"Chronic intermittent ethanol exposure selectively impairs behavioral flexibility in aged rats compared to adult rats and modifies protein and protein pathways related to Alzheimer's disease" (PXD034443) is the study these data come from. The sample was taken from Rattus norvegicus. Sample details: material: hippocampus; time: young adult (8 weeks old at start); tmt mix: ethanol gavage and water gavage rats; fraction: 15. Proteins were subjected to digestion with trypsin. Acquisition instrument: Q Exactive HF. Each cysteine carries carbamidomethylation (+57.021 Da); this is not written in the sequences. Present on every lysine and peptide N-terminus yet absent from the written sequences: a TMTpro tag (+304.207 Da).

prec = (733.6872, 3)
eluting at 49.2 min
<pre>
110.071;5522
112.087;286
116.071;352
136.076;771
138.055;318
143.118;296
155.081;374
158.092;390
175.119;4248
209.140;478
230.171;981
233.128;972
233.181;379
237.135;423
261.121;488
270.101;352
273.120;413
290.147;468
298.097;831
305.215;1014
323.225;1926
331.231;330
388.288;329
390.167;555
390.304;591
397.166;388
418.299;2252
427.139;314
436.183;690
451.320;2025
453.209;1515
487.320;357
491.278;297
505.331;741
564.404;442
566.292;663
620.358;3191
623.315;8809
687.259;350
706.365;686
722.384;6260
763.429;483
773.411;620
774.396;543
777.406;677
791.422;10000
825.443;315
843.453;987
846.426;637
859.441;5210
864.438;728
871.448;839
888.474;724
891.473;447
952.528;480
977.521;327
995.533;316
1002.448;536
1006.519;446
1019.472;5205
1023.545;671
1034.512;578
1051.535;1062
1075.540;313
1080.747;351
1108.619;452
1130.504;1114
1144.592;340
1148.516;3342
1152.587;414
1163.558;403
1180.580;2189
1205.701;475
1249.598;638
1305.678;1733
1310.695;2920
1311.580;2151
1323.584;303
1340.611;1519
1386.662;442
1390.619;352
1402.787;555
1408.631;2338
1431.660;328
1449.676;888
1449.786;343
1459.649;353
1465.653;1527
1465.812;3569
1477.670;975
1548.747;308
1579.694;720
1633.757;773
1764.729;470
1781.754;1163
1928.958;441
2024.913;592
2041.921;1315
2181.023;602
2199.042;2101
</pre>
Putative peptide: ISDNGPYECHVGIYDR (99%)
Bonds covered: 15 of 15 | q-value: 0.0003 | Taxon: Rattus norvegicus | Neutral mass: 2198.040 Da
Marked peaks: 175.119 is y1 | 290.147 is y2 | 453.209 is y3 | 566.292 is y4 | 623.315 is y5 | 722.384 is y6 | 859.441 is y7 | 1019.472 is y8 | 1148.516 is y9 | 1311.580 is y10 | 1408.631 is y11 | 1465.653 is y12 | 1579.694 is y13 | 1781.754 is y15 | 418.299 is b1 | 505.331 is b2 | 620.358 is b3 | 791.422 is b5 | 888.474 is b6 | 1051.535 is b7 | 1180.580 is b8 | 1340.611 is b9 | 1477.670 is b10 | 1633.757 is b12 | 158.092 is y1-NH3 | 273.120 is y2-NH3 | 436.183 is y3-NH3 | 1002.448 is y8-NH3 | 1130.504 is y9-H2O | 1390.619 is y11-H2O | 1764.729 is y15-NH3 | 487.320 is b2-H2O | 773.411 is b5-H2O | 774.396 is b5-NH3 | 871.448 is b6-NH3 | 1034.512 is b7-NH3 | 1163.558 is b8-NH3 | 1323.584 is b9-NH3 | 1459.649 is b10-H2O | 390.304 is a1 | 763.429 is a5 | 1023.545 is a7 | 1152.587 is a8 | 1449.676 is a10 | 2199.042 is prec | 155.081 is int. GP | 209.140 is int. HV-CO | 233.128 is int. PY-CO | 237.135 is int. HV | 261.121 is int. PY | 270.101 is int. CH-CO | 298.097 is int. CH | 390.167 is int. PYE | 397.166 is int. CHV | 427.139 is int. ECH | 687.259 is int. PYECH | 110.071 is Imm-H | 112.087 is Imm-R-NH3 | 136.076 is Imm-Y | 305.215 is whole tag
Likely interfering peptide: ADSQASLTQDSDNIK [z=3] - 451.320 is y1 | 491.278 is b2 | 564.404 is y2 | 706.365 is b4 | 777.406 is b5 | 864.438 is b6 | 977.521 is b7 | 995.533 is y6